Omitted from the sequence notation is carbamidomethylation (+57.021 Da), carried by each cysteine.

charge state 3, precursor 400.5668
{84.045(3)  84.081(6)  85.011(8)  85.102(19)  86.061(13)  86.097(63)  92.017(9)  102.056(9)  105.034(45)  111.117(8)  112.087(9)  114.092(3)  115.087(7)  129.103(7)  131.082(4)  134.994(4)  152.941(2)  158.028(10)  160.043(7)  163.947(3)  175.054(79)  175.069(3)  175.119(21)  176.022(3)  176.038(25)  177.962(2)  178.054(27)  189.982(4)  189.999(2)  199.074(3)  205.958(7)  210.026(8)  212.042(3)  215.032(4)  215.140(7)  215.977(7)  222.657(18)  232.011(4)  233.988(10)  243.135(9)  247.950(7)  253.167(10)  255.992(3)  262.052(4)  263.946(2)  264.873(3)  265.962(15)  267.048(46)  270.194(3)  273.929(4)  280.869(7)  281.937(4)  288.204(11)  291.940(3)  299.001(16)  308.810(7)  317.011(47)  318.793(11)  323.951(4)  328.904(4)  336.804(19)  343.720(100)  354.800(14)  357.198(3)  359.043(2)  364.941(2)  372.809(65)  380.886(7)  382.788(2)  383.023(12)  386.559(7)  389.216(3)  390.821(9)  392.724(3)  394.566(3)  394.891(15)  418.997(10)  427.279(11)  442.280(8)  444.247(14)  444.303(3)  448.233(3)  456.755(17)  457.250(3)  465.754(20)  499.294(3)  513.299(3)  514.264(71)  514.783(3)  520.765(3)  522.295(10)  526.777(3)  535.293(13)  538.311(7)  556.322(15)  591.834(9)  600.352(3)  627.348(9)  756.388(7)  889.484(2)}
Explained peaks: 175.12: y1 | 288.20: y2 | 444.30: y3 | 222.66: y3²⁺ | 343.72: y5²⁺ | 465.75: y7²⁺ | 270.19: b2 | 514.26: b4 | 627.35: b5 | 756.39: b6 | 456.76: b7²⁺ | 513.30: b8²⁺ | 427.28: y3-NH3 | 556.32: y4-NH3 | 392.72: y6-NH3²⁺ | 535.29: y8-NH3²⁺ | 253.17: b2-NH3 | 448.23: b7-NH3²⁺ | 394.57: prec-H2O³⁺ | 394.89: prec-NH3³⁺ | 600.35: prec²⁺ | 84.05: E-H2O immonium | 86.10: L/I immonium | 102.06: E immonium | 112.09: R-NH3 immonium
Best candidate: LREDLERLR (99%)
Chemical formula: C50H90N18O16 | Calculated monoisotopic mass: 1198.6782 Da | Precursor error: +0.3 ppm | Cleavages seen: 6 of 8 | Species: Trypanosoma cruzi | Stretches of unproven order: L1-R2, E3-D4

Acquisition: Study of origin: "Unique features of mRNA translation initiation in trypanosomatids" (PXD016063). The study's record names Leishmania tarentolae and Trypanosoma cruzi strain CL Brener. Enzymatic digestion was performed using trypsin. Run on Q Exactive.